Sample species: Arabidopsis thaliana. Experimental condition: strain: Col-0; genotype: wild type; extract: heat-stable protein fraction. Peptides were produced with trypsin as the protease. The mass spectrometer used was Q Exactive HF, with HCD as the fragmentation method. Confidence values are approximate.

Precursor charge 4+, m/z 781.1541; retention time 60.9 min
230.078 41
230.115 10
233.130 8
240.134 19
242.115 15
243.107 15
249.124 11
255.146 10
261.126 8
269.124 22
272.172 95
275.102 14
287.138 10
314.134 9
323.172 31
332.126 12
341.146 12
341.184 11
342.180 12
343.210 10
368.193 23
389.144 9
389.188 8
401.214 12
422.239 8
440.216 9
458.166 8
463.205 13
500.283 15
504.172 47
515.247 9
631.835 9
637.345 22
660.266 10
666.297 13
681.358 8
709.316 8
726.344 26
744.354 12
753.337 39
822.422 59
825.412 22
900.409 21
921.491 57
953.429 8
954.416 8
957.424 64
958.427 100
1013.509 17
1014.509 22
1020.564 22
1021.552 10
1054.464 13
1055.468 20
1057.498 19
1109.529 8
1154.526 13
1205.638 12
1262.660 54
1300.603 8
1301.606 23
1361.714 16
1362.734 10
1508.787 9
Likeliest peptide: [Carbamidomethyl]-GATVEQTVPAATVTTEFVGGQVVGQHVEPR
Reliability: 35%
Lower-ranked matches: something unlisted - 65%
Fragment matches: 230.115 [int QT] | 240.134 [int PAA] | 243.107 [int GGQ] | 255.146 [y2-NH3] | 269.124 [b3-H2O] | 272.172 [y2] | 287.138 [b3] | 341.184 [int PAAT] | 342.180 [int VGGQ] | 368.193 [b4-H2O] | 401.214 [y3] | 500.283 [y4] | 515.247 [b5] | 631.835 [y12²⁺] | 637.345 [y5] | 726.344 [b7-H2O] | 744.354 [b7] | 822.422 [y7] | 825.412 [b8-H2O] | 921.491 [y8] | 1020.564 [y9] | 1205.638 [y11] | 1262.660 [y12] | 1508.787 [y14]